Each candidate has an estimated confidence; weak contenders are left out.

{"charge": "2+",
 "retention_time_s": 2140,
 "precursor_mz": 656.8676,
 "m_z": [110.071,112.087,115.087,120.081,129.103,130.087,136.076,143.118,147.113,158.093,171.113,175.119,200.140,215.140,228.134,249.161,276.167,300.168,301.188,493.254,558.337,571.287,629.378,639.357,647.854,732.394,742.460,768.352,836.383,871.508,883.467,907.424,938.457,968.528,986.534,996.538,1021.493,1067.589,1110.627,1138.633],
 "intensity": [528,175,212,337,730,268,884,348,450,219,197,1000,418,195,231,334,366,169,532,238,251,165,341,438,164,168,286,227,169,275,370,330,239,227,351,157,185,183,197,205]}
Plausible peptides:
1. GLRDEIAAGIAAR (confidence 99%)
Modified residues: none | Chemical formula: C55H97N19O18 | Calculated mass: 1311.7259 Da | Precursor error: -4.0 ppm | Intensity explained: 40% | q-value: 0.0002 | Measured neutral mass: 1311.721 Da | Residues the ladder does not order: G1-L2, A8-G9
Assigned peaks: 175.119 is y1; 883.467 is b9; 986.534 is y10; 143.118 is a2; 629.378 is y7; 742.460 is y8; 871.508 is y9; 558.337 is y6; 968.528 is y10-H2O; 158.093 is y1-NH3; 1138.633 is b12; 171.113 is b2; 1110.627 is a12; 1067.589 is b11; 112.087 is Imm-R-NH3; 300.168 is y3-NH3; 571.287 is b5; 996.538 is b10

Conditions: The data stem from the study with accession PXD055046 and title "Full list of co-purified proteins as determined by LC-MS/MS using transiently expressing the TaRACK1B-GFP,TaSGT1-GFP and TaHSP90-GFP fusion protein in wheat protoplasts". In terms of species, the sample is from Triticum aestivum. Sample details: material: protoplasts; genotype: transient expression of TaSGT1-GFP; treatment: bait TaSGT1-GFP; time: 16 h after transfection; extract: immunoprecipitation eluate. Peptides were produced with trypsin as the protease. Dissociation method: HCD.